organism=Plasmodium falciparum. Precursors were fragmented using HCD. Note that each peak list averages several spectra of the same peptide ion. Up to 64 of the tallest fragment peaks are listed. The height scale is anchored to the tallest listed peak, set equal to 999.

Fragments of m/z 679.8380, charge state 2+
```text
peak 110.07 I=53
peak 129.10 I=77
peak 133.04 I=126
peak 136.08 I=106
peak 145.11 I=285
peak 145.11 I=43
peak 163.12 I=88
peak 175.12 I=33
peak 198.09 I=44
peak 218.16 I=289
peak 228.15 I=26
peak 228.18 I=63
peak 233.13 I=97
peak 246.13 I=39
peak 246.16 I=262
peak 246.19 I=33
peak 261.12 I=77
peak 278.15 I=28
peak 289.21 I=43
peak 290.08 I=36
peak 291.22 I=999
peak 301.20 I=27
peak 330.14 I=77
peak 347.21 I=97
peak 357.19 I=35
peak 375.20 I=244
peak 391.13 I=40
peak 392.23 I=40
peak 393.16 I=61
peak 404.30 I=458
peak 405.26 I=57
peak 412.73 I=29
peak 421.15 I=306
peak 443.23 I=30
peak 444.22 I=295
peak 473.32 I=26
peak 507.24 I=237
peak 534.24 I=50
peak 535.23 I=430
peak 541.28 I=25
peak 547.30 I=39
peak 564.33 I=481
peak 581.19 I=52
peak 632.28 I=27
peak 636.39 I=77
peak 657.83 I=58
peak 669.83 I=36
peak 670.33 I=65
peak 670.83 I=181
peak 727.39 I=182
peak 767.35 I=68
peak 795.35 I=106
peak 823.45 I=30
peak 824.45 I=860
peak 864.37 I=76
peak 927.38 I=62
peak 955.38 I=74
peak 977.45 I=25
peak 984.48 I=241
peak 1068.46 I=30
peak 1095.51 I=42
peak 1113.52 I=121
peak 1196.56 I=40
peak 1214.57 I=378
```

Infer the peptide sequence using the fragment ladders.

In neutral form, the 2+ precursor at m/z 679.8380 has a mass of 1357.661 Da.

The y-ion series, read from the C-terminus, with a start of 19.018 (water plus a proton):
y1 291.22: +272.20 = K(+144.10)
y2 404.30: +113.08 = L/I
y? 564.33: +160.03 = a gap that may be C + G (this step gives no order)
y? 727.39: +163.06 = Y
y? 824.45: +97.06 = P
y? 984.48: +160.03 = a gap that may be C + G (this step gives no order)
y? 1113.52: +129.04 = E
Last y -> MH+ (whole peptide): 245.15 = T with the terminal +144.10

With a proton (1.007) as the starting point, the b ladder from the N-terminus reads:
b1 246.16: +245.15 = T with the terminal +144.10
b2 375.20: +129.04 = E
b? 535.23: +160.03 = a gap that may be C + G (this step gives no order)
b? 632.28: +97.05 = P
b? 795.35: +163.07 = Y
b? 955.38: +160.03 = a gap that may be C + G (this step gives no order)
b? 1068.46: +113.08 = L/I
Delta mass, final b ion to full peptide (MH+ minus water): 272.20 = K(+144.10)

From these steps alone: [iTRAQ4plex]-TE(160.03 Da)PY(160.03 Da)LK[iTRAQ4plex]. Any L could be I.

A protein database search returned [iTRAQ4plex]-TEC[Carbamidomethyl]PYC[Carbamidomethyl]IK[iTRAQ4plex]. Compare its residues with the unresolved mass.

160.03: C[Carbamidomethyl], 160.031 by calculation
160.03: C[Carbamidomethyl], 160.031 by calculation
Whole peptide: calculated 1357.661 Da, measured 1357.661.

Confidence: 0.99
Explained peaks: 133.04 is imm. C(cam) | 136.08 is imm. Y | 145.11 is whole tag | 218.16 is a1 | 233.13 is int PY-CO | 246.16 is b1 | 261.12 is int PY | 290.08 is int EC[Carbamidomethyl] | 291.22 is y1 | 347.21 is a2 | 357.19 is b2-H2O | 375.20 is b2 | 404.30 is y2 | 412.73 is y5^2 | 421.15 is int C[Carbamidomethyl]PY | 507.24 is a3 | 534.24 is int PYC[Carbamidomethyl]I | 535.23 is b3 | 547.30 is y3-NH3 | 564.33 is y3 | 581.19 is int C[Carbamidomethyl]PYC[Carbamidomethyl] | 632.28 is b4 | 670.83 is prec-H2O^2 | 727.39 is y4 | 767.35 is a5 | 795.35 is b5 | 824.45 is y5 | 927.38 is a6 | 955.38 is b6 | 984.48 is y6 | 1068.46 is b7 | 1095.51 is y7-H2O | 1113.52 is y7